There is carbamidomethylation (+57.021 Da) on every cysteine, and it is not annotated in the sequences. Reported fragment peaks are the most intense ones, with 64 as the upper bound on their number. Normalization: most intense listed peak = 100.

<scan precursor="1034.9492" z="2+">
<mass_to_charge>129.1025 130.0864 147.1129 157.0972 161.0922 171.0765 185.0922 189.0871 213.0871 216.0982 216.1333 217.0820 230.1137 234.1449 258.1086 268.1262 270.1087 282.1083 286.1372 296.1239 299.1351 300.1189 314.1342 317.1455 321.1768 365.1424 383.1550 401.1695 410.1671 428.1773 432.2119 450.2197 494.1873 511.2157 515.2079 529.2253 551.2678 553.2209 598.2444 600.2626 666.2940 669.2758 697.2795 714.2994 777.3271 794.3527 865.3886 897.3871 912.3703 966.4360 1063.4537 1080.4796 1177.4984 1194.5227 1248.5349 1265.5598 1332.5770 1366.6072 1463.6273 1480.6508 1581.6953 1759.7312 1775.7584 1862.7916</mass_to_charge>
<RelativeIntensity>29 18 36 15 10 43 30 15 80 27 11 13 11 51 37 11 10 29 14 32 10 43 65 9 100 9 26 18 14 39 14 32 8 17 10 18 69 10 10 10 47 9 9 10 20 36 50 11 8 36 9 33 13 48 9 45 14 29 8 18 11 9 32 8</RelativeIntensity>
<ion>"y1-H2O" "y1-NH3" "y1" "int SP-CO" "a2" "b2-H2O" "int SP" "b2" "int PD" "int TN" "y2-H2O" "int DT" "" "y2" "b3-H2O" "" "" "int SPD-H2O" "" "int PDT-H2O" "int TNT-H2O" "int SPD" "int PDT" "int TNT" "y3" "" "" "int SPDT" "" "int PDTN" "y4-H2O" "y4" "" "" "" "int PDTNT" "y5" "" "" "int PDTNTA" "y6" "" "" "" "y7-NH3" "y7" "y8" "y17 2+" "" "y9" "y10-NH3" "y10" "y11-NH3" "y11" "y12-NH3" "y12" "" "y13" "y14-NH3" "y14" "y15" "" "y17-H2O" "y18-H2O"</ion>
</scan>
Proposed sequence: TSSPDTNTANNTAQDTESSK
Probability correct: 99%
Theoretical neutral mass: 2067.8829 Da
Precursor mass error: +0.5 ppm
Precursor neutral mass: 2067.884 Da

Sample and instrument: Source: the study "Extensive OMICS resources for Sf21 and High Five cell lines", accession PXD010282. Species listed for the study: Spodoptera frugiperda and Trichoplusia ni. Sample conditions: strain: Sf21; material: cells; extract: tryptic peptides, high pH reversed-phase prefractionated; method: MaxQuant Andromeda peak list, HCD FTMS. Enzyme used for proteolysis: trypsin. Charge deconvolution was applied to those fragments whose charge was readable.